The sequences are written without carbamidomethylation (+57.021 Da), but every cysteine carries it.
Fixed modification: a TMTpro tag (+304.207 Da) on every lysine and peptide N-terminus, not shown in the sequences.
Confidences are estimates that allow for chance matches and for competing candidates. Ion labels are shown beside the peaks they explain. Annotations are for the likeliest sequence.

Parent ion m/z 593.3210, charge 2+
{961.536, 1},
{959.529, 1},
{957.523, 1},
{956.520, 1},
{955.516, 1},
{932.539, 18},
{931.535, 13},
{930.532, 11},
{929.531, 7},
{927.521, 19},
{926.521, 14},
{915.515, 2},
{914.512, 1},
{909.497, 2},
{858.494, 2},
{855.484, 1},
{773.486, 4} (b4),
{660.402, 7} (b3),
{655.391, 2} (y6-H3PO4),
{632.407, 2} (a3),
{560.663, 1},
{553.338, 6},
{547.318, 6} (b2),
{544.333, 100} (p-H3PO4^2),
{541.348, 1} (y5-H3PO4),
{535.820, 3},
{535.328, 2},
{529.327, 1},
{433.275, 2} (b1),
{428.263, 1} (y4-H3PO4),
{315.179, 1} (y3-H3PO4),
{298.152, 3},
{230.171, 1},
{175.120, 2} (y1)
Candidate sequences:
1. QNLLAS[+79.9663]R: probable, 90%
2. QNIIAS[+79.9663]R: outside chance, 5%
I/L variants: identical fragment masses.
PTMs: phosphorylation on S6 | Calculated mass: 1184.6239 Da | Bonds covered: 5 of 6 | Measured neutral mass: 1184.627 Da | Stretches of unproven order: A5-S6

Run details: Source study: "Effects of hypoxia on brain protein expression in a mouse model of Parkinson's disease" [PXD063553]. The sample under study is from Mus musculus. Substantia nigra lysed in urea/SDS EPPS buffer, reduced, alkylated, SP3 cleanup, Lys-C/trypsin digestion, TMTpro labelling and pooling; Fe-NTA phosphopeptide enrichment, flow-through for total proteome with basic reversed-phase fractionation; Orbitrap Fusion Lumos/Eclipse LC-MS/MS. The sample was digested using trypsin. For these spectra the fragmentation method was HCD.